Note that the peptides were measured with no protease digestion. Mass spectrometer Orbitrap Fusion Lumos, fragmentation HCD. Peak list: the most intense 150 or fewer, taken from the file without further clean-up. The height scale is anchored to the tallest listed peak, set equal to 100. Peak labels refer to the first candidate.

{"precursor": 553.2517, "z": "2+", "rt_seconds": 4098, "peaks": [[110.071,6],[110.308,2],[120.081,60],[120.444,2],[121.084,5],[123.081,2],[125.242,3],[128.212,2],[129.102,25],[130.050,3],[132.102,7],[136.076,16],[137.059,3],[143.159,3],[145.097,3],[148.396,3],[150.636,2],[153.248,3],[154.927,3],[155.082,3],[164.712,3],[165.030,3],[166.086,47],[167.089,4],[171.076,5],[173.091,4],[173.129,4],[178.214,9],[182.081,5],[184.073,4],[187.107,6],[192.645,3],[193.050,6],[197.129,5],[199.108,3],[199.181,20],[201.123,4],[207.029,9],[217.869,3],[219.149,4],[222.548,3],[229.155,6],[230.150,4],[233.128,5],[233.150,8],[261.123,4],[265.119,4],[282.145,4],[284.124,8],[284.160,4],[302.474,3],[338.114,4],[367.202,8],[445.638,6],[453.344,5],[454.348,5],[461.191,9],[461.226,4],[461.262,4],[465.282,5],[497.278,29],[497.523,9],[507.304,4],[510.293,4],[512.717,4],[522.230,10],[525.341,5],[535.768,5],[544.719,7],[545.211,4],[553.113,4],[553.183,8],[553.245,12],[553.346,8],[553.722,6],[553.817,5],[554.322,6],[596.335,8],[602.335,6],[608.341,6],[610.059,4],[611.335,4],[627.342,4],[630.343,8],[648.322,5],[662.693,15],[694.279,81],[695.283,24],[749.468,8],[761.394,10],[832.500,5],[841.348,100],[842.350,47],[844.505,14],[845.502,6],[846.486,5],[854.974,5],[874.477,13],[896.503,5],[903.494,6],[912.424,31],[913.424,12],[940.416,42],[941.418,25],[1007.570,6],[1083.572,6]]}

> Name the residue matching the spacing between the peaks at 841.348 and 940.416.
They sit 99.068 apart, and that matches valine (V) (residue mass 99.068).

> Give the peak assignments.
y1 166.086 | b4 522.230 | b6 694.279 | b7 841.348 | b8 940.416 | a8 912.424 | Imm-F 120.081 | Imm-Y 136.076 | Imm-F M+1 121.084 | y1 M+1 167.089 | b6 M+1 695.283 | b7 M+1 842.350 | a8 M+1 913.424 | b8 M+1 941.418

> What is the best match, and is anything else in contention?
RSYDGDFVF (fairly confident)